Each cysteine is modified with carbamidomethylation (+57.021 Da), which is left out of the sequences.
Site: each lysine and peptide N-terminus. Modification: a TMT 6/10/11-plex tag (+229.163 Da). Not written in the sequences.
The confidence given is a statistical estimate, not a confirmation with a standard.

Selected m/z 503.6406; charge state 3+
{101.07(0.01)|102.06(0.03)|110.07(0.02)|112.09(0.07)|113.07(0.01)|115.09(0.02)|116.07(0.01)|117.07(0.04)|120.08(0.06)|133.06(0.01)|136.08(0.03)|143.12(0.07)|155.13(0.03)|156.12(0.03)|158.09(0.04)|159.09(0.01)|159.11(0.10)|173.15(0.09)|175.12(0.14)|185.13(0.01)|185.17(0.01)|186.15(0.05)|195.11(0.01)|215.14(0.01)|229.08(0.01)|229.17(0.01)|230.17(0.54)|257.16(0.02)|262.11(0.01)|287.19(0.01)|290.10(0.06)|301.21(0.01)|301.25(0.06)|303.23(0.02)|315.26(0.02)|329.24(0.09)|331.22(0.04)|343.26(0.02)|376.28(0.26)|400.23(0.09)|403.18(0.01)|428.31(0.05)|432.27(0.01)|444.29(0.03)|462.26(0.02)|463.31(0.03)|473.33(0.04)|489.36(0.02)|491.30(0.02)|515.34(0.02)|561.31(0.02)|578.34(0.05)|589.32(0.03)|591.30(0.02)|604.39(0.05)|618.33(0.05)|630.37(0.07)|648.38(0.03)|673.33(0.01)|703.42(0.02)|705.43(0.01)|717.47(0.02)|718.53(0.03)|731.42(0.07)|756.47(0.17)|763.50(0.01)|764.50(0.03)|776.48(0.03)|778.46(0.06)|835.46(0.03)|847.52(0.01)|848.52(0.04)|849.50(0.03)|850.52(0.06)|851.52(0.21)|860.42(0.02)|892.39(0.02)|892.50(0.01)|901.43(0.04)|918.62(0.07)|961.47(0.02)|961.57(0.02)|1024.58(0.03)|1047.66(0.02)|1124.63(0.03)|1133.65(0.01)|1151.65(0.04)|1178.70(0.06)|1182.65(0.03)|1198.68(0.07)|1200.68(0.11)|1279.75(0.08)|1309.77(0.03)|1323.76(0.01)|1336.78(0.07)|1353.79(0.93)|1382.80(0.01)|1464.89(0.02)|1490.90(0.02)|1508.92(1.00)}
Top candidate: TMEGGAKK
Est. probability: 90%
Elemental formula: C57[13C]12H120N13[15N]3O18S | Monoisotopic mass: 1507.9001 Da | Precursor error: -0.1 ppm | Share of listed intensity explained: 33% | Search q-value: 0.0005 | Observed mass: 1507.900 Da | Residues whose order the peaks leave open: G4-K7
Fragment annotation: y(1) (376.28), y(5) (918.62), y(6) (1047.66), y(7) (1178.70), b(1) (331.22), b(2) (462.26), b(3) (591.30), b(7) (1133.65), a(1) (303.23), prec (1508.92), Imm-E (102.06), tag ion (230.17)

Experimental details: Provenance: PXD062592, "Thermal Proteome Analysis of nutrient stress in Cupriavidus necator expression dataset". The biological source of the sample is Cupriavidus necator H16. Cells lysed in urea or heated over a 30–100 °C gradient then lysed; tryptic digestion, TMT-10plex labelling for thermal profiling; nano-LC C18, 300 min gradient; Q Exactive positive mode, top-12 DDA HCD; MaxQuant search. Experimental condition: strain: H16; material: cells. Enzyme: trypsin. Mass spectrometer used: Q Exactive. Fragment m/z values are singly charged equivalents where a charge could be assigned, and as recorded otherwise.